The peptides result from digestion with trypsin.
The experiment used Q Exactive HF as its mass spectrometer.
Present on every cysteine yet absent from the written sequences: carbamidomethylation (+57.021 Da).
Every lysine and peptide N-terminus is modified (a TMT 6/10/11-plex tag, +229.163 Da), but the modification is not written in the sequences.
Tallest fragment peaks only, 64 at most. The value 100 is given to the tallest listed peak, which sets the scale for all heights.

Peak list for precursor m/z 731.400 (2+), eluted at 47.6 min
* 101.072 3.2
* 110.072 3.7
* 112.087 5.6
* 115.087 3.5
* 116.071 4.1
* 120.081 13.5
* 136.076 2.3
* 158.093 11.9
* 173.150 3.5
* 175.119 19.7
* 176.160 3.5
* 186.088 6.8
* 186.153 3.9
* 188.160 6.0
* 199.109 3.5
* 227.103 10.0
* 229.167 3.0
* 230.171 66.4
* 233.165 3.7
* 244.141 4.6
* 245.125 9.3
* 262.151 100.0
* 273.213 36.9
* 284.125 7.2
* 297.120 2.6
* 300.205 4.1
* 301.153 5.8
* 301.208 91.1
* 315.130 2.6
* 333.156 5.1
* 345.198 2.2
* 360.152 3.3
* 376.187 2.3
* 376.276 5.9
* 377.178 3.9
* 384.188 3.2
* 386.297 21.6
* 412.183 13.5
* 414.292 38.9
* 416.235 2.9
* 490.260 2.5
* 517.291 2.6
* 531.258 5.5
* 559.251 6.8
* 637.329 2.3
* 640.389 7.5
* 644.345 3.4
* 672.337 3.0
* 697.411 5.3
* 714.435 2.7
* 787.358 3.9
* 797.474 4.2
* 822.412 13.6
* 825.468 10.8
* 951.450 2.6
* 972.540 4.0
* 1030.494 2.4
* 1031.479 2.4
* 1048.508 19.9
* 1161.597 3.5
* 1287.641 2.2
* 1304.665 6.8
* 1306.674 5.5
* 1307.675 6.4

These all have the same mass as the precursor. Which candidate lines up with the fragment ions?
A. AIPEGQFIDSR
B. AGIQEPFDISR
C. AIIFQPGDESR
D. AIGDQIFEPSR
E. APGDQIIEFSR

Selected: A, AIPEGQFIDSR.

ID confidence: 0.99
Explained peaks: immonium Q at 101.072 | immonium R-NH3 at 112.087 | immonium F at 120.081 | y1-NH3 at 158.093 | y1 at 175.119 | internal GQ at 186.088 | internal PE-CO at 199.109 | internal PE at 227.103 | tag ion at 230.171 | y2-H2O at 244.141 | y2-NH3 at 245.125 | y2 at 262.151 | a1 at 273.213 | internal PEG at 284.125 | internal EGQ-H2O at 297.120 | b1 at 301.208 | internal EGQ at 315.130 | internal GQF at 333.156 | y3-NH3 at 360.152 | internal FID at 376.187 | y3 at 377.178 | a2 at 386.297 | internal PEGQ at 412.183 | b2 at 414.292 | y4 at 490.260 | internal PEGQF at 559.251 | y5 at 637.329 | b4 at 640.389 | internal PEGQFI at 672.337 | b5 at 697.411 | a6 at 797.474 | y7 at 822.412 | b6 at 825.468 | y8 at 951.450 | b7 at 972.540 | y9-H2O at 1030.494 | y9-NH3 at 1031.479 | y9 at 1048.508 | y10 at 1161.597